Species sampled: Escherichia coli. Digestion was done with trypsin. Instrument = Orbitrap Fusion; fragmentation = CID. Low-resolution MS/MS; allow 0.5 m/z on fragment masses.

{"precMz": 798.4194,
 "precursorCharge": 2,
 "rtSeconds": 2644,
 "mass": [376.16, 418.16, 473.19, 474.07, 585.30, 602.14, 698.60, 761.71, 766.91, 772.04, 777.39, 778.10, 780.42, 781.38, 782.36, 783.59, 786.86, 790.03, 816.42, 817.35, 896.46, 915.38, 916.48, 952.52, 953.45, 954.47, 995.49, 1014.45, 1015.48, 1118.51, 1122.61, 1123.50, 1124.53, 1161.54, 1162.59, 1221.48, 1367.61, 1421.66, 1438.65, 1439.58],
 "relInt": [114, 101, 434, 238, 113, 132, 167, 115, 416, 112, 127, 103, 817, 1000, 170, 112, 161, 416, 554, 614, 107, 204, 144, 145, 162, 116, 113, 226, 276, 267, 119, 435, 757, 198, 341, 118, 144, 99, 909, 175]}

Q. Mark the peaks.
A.
y6 780.42
y9 1123.50
b3 473.19
b4 602.14
b6 816.42
b7 915.38
b8 1014.45
b9 1161.54
b11 1421.66
y3-NH3 418.16
y10-NH3 1221.48
b7 isotope 916.48

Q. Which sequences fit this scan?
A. (+229.16)-GADEVDVVFPYR
Probability correct: 0.99

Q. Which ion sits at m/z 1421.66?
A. The peak at m/z 1421.66 is assigned to b11, which represents the first 11 residues (GADEVDVVFPY), charge 1+.

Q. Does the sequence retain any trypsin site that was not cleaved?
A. None present.

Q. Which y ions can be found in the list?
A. y6 and y9.